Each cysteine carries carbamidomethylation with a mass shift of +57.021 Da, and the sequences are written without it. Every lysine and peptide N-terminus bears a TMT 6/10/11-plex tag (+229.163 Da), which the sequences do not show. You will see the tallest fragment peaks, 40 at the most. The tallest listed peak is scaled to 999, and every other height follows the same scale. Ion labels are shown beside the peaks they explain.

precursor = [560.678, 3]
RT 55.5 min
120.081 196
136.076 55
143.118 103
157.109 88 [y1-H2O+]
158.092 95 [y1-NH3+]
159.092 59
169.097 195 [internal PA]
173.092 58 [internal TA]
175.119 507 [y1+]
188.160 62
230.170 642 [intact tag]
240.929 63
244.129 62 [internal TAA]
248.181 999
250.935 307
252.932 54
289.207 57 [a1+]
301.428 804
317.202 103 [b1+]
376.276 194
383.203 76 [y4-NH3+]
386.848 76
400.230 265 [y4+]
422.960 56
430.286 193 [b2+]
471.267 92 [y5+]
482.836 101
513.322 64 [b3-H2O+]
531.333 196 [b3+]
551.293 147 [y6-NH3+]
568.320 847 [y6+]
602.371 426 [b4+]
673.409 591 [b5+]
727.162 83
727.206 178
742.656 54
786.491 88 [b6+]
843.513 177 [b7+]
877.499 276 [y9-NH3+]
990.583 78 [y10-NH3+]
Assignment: SLTAALGLRPAPAGR (confidence 99%)
Modifications: only the fixed ones
Monoisotopic mass: 1679.0045 Da
Cleavages seen: 11 of 14
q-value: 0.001
Protein match: Ras/Rap GTPase-activating protein SynGAP (Syngap1, F6SEU4)
Termini: one end was not made by the enzyme
Order not shown by the fragments: L8-R9, P12-G14

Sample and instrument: Taxonomy: Mus musculus. Sample conditions: run type: fraction series; material: hippocampus; time: 12 months of age; extract: RIPA-insoluble fraction (8 M urea, 2% SDS); tmt mix: wild type and N40K transgenic; fraction: 34. Digested with trypsin. MS2 spectra: HCD, acquired on Q Exactive HF.